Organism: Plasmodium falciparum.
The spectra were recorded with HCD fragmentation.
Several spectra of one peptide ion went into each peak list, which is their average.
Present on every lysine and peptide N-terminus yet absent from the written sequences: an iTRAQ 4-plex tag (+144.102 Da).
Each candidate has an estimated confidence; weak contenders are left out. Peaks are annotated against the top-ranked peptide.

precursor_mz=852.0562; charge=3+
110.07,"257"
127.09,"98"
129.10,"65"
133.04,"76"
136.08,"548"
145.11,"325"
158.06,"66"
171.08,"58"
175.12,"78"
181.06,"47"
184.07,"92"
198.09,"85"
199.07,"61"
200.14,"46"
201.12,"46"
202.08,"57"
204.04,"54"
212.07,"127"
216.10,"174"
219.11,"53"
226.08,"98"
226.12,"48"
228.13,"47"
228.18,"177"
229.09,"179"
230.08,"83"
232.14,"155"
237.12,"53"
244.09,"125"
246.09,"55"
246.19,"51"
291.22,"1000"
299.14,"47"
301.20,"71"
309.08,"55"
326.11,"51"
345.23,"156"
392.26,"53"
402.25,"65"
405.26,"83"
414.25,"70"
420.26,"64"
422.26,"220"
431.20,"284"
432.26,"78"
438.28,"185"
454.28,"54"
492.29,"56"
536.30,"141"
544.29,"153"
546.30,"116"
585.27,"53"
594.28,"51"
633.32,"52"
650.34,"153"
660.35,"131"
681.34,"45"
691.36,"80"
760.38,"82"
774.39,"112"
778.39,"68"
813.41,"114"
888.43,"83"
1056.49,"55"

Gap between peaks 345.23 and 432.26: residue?
A residue mass of 87.03, that of serine (S), matches the observed gap of 87.03.

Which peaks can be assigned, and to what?
291.22 y1, 136.08 imm Y, 145.11 tag ion, 422.26 y2, 229.09 internal-NN, 216.10 internal-NT, 345.23 b2, 232.14 b1, 650.34 y4, 536.30 y3, 660.35 b5, 244.09 internal-NE, 546.30 b4, 813.41 y5, 774.39 b6, 226.08 internal-NE-H2O, 184.07 internal-SN-H2O, 198.09 internal-NT-H2O, 888.43 b7, 432.26 b3, 414.25 b3-H2O, 202.08 internal-SN, 246.09 internal-MN, 1056.49 y7, 585.27 y8-H2O²⁺, 633.32 y4-NH3, 201.12 internal-IS

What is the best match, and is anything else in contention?
SISNNNNTNTYMNEYNNMK
Match probability: 99%
Alternative assignments: -

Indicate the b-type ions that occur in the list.
b1, b2, b3, b4, b5, b6 and b7.

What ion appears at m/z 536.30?
The peak at m/z 536.30 comes from y3, that is, the last 3 residues (NMK), charge 1+.

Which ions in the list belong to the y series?
y1, y2, y3, y4, y5 and y7.